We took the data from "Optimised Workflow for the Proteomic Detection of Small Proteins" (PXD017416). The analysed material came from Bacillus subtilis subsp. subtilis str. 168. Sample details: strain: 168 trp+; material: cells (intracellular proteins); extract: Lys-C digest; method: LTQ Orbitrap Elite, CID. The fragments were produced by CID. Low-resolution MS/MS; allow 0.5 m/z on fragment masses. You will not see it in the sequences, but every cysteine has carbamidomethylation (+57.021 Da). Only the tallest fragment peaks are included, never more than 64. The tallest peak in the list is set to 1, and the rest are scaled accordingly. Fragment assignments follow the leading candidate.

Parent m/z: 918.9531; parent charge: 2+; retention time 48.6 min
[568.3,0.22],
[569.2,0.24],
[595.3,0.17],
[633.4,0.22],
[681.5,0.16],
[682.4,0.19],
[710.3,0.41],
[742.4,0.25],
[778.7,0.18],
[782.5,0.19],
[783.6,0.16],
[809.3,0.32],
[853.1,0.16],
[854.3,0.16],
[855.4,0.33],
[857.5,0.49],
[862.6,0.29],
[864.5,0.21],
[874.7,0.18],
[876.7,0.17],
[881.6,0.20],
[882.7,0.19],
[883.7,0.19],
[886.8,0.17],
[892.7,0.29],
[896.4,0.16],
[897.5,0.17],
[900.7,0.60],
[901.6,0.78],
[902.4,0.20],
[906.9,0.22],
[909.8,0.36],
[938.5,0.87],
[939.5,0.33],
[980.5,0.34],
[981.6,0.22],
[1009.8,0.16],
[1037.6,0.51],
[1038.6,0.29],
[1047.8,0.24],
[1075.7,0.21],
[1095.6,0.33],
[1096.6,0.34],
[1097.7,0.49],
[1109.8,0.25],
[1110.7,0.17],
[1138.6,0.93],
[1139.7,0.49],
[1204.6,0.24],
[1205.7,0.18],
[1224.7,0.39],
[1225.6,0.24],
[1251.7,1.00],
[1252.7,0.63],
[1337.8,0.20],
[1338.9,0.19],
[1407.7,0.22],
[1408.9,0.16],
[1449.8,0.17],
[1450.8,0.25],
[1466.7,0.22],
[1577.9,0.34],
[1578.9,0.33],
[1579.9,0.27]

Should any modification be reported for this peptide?
No, none to report.

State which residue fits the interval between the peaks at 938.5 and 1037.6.
That is a gap of 99.1, so it matches valine (V) (residue mass 99.1).

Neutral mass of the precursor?
It is 1835.892 Da, since (m/z − 1.00728) × 2 gives that value.

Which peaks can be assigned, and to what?
595.3 -> y(5); 710.3 -> y(6); 809.3 -> y(7); 938.5 -> y(8); 1037.6 -> y(9); 1138.6 -> y(10); 1251.7 -> y(11); 1407.7 -> y(13); 568.3 -> b(6)-H2O; 569.2 -> b(6)-NH3; 681.5 -> b(7)-H2O; 682.4 -> b(7)-NH3; 782.5 -> b(8)-H2O; 881.6 -> b(9)-H2O; 1224.7 -> b(12)-H2O; 909.8 -> precursor-H2O++; 939.5 -> y(8) M+1; 1038.6 -> y(9) M+1; 1139.7 -> y(10) M+1; 1252.7 -> y(11) M+1; 1408.9 -> y(13) M+1

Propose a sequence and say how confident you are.
EGNEGVLTVEVDAETFK
Conf.: 90%

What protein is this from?
Trigger factor (tig, P80698), residues 9 to 25.

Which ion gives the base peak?
mz=1251.7; ion=y(11); description=the last 11 residues (LTVEVDAETFK), charge 1+

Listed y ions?
y5, y6, y7, y8, y9, y10, y11 and y13.

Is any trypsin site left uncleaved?
Count: 0.